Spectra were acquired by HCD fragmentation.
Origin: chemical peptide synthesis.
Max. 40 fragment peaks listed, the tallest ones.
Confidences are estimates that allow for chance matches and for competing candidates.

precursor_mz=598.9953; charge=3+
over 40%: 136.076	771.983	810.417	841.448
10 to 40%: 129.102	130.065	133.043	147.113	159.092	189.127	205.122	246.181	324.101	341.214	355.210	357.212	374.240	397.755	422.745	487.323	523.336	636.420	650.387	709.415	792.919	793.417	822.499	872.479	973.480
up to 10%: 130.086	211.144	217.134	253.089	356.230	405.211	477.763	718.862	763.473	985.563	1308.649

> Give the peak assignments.
147.113 y1, 246.181 y2, 374.240 y3, 487.323 y4, 650.387 y5, 810.417 y6, 973.480 y7, 792.919 y12^2+, 841.448 y13^2+, 211.144 b2, 523.336 b5, 636.420 b6, 822.499 b7, 985.563 b8, 1308.649 b10, 129.102 y1-18, 130.086 y1-17, 356.230 y3-18, 357.212 y3-17, 324.101 int. YC[Carbamidomethyl], 405.211 int. YLQ, 709.415 int. PVRGLW, 133.043 immonium C(cam), 136.076 immonium Y, 159.092 immonium W, 793.417 y12^2+ iso1

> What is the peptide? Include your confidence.
IPVRGLWYC[Carbamidomethyl]YLQVK
Conf.: 0.99
Lower-ranked matches: none found

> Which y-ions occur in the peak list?
y1, y2, y3, y4, y5, y6, y7, y12 and y13.